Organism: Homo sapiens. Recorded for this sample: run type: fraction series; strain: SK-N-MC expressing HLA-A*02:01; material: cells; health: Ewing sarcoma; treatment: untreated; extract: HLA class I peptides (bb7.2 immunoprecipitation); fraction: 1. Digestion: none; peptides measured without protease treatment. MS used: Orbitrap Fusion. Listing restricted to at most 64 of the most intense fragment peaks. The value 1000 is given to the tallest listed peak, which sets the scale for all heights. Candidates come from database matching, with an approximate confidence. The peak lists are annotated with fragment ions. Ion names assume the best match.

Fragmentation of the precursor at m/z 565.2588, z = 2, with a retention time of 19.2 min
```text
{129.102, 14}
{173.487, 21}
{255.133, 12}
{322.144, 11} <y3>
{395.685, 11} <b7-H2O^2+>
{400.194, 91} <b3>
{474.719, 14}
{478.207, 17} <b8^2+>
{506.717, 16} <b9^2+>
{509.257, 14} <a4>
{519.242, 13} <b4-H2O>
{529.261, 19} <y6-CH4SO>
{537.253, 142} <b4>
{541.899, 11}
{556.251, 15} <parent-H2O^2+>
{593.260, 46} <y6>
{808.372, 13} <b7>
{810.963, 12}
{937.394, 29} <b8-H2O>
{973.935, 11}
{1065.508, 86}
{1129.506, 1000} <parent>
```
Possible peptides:
- RQDHPSSM[Oxidation]GV	99%
Modified residues: oxidation on M8
Formula: C44H72N16O17S
Calculated mass: 1128.4982 Da
Share of listed intensity explained: 89%
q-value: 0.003
Organism: Homo sapiens
Neutral mass: 1128.503 Da
Stretches of unproven order: R1-D3, P5-S7